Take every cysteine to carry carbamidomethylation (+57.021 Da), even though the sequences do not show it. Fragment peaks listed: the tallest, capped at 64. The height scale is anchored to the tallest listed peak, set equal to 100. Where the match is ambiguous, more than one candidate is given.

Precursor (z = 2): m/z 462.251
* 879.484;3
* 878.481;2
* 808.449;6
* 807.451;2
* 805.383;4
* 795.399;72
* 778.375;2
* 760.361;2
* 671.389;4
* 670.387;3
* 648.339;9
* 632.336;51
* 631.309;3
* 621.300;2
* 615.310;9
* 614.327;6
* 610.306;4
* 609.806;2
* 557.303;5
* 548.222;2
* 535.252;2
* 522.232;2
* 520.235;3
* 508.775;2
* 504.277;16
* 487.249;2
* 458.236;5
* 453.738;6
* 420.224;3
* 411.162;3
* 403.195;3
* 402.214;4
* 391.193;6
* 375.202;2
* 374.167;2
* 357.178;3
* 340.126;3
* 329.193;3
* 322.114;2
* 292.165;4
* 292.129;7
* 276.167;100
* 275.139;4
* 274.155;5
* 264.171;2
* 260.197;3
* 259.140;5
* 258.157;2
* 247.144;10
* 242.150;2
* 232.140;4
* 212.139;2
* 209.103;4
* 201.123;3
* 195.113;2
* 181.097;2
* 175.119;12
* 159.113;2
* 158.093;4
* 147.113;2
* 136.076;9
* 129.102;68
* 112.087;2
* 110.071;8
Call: KYQLDTR
Confidence: confident
Could also be: nothing close
Modified residues: none | Matched intensity: 66% | Cleavages seen: 6 of 6 | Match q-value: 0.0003 | Organism: Dehalobacter restrictus
Assignments: 276.17: y2, 795.40: y6, 632.34: y5, 504.28: y4, 175.12: y1, 136.08: Imm-Y, 648.34: b5, 615.31: y5-NH3, 292.13: internal YQ, 391.19: y3, 614.33: y5-H2O, 453.74: parent-NH3^2+, 274.16: b2-H2O, 259.14: y2-NH3, 292.17: b2, 402.21: b3-H2O, 158.09: y1-NH3, 275.14: b2-NH3, 420.22: b3, 357.18: internal QLD, 631.31: b5-NH3, 403.20: b3-NH3, 258.16: y2-H2O, 374.17: y3-NH3, 112.09: Imm-R-NH3, 264.17: a2, 778.38: y6-NH3, 487.25: y4-NH3, 242.15: internal QL

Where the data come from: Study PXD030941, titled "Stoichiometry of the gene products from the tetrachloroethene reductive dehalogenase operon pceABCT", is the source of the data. The biological material was derived from Dehalobacter restrictus. Proteolytic enzyme: trypsin. Note that the data were acquired on Orbitrap Exploris 480 with HCD fragmentation.